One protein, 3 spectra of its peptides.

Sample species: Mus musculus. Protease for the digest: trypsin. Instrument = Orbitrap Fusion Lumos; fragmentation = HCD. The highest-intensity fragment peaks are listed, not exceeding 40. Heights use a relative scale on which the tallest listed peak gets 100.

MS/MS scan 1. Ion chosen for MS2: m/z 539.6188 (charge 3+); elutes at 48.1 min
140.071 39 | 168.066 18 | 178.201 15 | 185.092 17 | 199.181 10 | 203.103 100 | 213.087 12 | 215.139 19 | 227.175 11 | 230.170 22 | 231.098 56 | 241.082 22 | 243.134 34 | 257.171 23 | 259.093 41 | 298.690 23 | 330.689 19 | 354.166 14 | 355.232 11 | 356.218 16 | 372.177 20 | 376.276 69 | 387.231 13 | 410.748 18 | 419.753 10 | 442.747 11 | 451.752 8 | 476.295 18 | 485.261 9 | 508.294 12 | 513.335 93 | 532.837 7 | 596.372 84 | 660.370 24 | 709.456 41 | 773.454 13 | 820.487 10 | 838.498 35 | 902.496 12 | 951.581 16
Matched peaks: y1 (376.276) | y2 (513.335) | y2²⁺ (257.171) | y3 (660.370) | y3²⁺ (330.689) | y4 (773.454) | y4²⁺ (387.231) | y5 (902.496) | y5²⁺ (451.752) | y6²⁺ (508.294) | b2 (231.098) | y3-CH4SO (596.372) | y3-CH4SO²⁺ (298.690) | y4-CH4SO (709.456) | y4-CH4SO²⁺ (355.232) | y5-CH4SO (838.498) | y5-CH4SO²⁺ (419.753) | y5-H2O²⁺ (442.747) | y6-CH4SO (951.581) | y6-CH4SO²⁺ (476.295) | b2-H2O (213.087) | a2 (203.103) | LL-CO internal (199.181) | EL-CO internal (215.139) | LL internal (227.175) | EE-H2O internal (241.082) | EL internal (243.134) | EE internal (259.093) | EEL-H2O internal (354.166) | ELL internal (356.218) | EEL internal (372.177) | EELL internal (485.261) | tag ion (230.170)
Ranking:
* TEEELLEIM[Oxidation]HK[TMT6plex] (99%)

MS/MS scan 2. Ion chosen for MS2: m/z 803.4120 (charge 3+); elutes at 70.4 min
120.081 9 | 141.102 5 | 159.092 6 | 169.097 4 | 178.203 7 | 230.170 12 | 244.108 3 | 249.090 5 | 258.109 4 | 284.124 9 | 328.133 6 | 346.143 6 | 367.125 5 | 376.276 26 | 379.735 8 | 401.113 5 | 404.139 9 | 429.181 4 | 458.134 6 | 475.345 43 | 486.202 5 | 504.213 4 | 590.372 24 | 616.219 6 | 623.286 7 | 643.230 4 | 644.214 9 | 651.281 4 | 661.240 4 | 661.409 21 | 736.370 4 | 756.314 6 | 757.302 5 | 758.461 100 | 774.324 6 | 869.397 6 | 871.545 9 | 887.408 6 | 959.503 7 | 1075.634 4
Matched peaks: y1 (376.276) | y2 (475.345) | y3 (590.372) | y4 (661.409) | y5 (758.461) | y5²⁺ (379.735) | y6 (871.545) | y8 (1075.634) | b2 (258.109) | b5 (661.240) | b6 (774.324) | b7 (887.408) | b3-NH3 (401.113) | b4-NH3 (458.134) | b5-H2O (643.230) | b5-NH3 (644.214) | b6-H2O (756.314) | b6-NH3 (757.302) | b7-H2O (869.397) | PA-CO internal (141.102) | PA internal (169.097) | GW internal (244.108) | TM[Oxidation] internal (249.090) | PAD internal (284.124) | PTM[Oxidation]-H2O internal (328.133) | PTM[Oxidation] internal (346.143) | C[Carbamidomethyl]GW internal (404.139) | PTM[Oxidation]TG internal (504.213) | PTM[Oxidation]TGF internal (651.281) | imm F (120.081) | imm W (159.092) | tag ion (230.170)
Ranking:
* QEC[Carbamidomethyl]GWLLPTM[Oxidation]TGFLPADVK[TMT6plex] (95%)

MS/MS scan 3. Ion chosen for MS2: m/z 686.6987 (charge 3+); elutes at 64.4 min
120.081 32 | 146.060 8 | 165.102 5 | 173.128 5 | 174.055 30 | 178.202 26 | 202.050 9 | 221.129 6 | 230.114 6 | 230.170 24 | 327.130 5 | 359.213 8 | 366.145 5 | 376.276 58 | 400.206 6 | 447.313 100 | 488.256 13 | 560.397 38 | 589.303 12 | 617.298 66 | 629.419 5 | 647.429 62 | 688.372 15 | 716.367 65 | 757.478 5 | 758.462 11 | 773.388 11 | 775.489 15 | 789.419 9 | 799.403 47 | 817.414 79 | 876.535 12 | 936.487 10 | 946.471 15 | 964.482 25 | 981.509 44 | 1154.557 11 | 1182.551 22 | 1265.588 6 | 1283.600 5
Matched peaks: y1 (376.276) | y2 (447.313) | y3 (560.397) | y4 (647.429) | y5 (775.489) | y6 (876.535) | b1 (359.213) | b2 (488.256) | b3 (617.298) | b4 (716.367) | b5 (817.414) | b6 (964.482) | b7 (1182.551) | b8 (1283.600) | y4-H2O (629.419) | y5-H2O (757.478) | y5-NH3 (758.462) | b5-H2O (799.403) | b6-H2O (946.471) | b8-H2O (1265.588) | a3 (589.303) | a4 (688.372) | a5 (789.419) | a6 (936.487) | a7 (1154.557) | TQ internal (230.114) | FW[Dioxidation] internal (366.145) | imm F (120.081) | tag ion (230.170)
Ranking:
* [TMT6plex]-EEEVTFW[Dioxidation]TQSLAK[TMT6plex] (90%)

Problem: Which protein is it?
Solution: Carboxylesterase 1F (Ces1f, Q91WU0).

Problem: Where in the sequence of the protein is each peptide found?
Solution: TEEELLEIMHK (289-299), QECGWLLPTMTGFLPADVK (352-370), EEEVTFWTQSLAK (539-551).

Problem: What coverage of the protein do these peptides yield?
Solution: 43 of 561 residues; coverage 8%.